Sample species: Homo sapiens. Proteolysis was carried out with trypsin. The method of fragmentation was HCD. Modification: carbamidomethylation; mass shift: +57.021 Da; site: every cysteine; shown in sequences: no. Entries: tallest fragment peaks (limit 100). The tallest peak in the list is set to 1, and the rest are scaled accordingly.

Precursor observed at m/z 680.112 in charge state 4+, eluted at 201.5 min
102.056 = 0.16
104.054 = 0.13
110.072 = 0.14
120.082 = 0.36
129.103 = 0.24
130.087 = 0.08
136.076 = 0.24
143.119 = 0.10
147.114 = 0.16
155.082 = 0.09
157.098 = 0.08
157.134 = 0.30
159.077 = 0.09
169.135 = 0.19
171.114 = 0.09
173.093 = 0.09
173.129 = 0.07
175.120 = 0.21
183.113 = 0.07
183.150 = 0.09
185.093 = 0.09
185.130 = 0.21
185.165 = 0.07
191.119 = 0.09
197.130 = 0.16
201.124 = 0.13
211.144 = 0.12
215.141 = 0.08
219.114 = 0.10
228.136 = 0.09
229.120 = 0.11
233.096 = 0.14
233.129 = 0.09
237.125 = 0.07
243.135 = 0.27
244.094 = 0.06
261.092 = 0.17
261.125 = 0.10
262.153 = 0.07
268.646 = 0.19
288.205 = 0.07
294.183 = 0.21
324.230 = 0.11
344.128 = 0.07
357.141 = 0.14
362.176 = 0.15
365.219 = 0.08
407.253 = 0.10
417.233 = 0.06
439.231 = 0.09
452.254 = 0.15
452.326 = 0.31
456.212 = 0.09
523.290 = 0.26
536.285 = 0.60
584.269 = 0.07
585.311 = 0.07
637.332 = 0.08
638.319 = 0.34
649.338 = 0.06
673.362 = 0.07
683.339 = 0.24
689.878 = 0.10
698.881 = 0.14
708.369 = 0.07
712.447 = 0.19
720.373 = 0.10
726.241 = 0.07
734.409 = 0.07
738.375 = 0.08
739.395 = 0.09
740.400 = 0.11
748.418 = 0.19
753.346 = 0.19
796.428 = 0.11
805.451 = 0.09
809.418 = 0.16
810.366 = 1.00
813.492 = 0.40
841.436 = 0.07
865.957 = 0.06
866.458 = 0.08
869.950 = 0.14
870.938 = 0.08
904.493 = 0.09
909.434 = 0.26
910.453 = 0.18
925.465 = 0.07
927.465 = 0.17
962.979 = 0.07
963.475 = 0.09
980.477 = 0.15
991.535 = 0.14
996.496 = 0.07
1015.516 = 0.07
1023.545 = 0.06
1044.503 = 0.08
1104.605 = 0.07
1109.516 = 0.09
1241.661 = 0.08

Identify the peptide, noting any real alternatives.
KPLLPYTPGSDVAGVIEAVGDN[Deamidated]ASAFK
Est. probability: 99%

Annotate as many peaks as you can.
y8 = 810.366, b7 = 813.492, immonium F = 120.082, y6 = 638.319, b4 = 452.326, y9 = 909.434, y5 = 523.290, immonium Y = 136.076, y1-H2O = 129.103, y2 = 294.183, b6 = 712.447, y7 = 753.346, b15^2 = 748.418, immonium E = 102.056, y1 = 147.114, y4 = 452.254, int PYT = 362.176, y10 = 980.477, int PGSD = 357.141, b14^2 = 698.881, int PLL = 324.230, b7^2 = 407.253, b14-H2O^2 = 689.878, y11 = 1109.516, int PGSDV = 456.212, int VAG = 228.136, y1-NH3 = 130.087, y3 = 365.219, y3^2 = 183.113, b11^2 = 585.311, y5^2 = 262.153

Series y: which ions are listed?
y1, y2, y3, y4, y5, y6, y7, y8, y9, y10 and y11.

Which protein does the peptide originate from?
Quinone oxidoreductase (CRYZ, Q08257), residues 62 to 88.

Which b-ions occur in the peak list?
b4, b6, b7, b11, b14 and b15.